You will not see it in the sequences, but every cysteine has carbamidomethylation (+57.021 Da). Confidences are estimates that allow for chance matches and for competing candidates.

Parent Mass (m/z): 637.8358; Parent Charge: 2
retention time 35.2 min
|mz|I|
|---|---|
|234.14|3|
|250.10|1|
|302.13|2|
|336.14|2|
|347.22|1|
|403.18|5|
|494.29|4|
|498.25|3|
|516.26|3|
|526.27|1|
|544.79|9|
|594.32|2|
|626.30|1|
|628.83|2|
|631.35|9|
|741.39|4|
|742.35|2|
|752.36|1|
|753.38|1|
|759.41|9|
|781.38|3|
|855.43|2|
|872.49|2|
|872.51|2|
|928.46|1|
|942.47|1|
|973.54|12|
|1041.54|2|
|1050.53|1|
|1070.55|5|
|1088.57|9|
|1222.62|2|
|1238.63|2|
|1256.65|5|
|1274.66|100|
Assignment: SVDTIQHFLSK (confidence 99%)
Calculated monoisotopic mass: 1273.6667 Da; Precursor error: -7.5 ppm; Matched intensity: 90%; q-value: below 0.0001; Observed mass: 1273.657 Da; Order taken from the database: S10-K11
Ion assignments:
| m/z | ion |
|---|---|
| 234.14 | y2 |
| 302.13 | b3 |
| 347.22 | y3 |
| 403.18 | b4 |
| 494.29 | y4 |
| 498.25 | b5-H2O |
| 516.26 | b5 |
| 526.27 | int. IQHF |
| 544.79 | y9++ |
| 594.32 | y10++ |
| 626.30 | b6-H2O |
| 628.83 | p-H2O++ |
| 631.35 | y5 |
| 741.39 | y6-H2O |
| 753.38 | a7 |
| 759.41 | y6 |
| 781.38 | b7 |
| 872.49 | y7 |
| 973.54 | y8 |
| 1041.54 | b9 |
| 1070.55 | y9-H2O |
| 1088.57 | y9 |
| 1274.66 | p |

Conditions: Proteolytic enzyme: trypsin.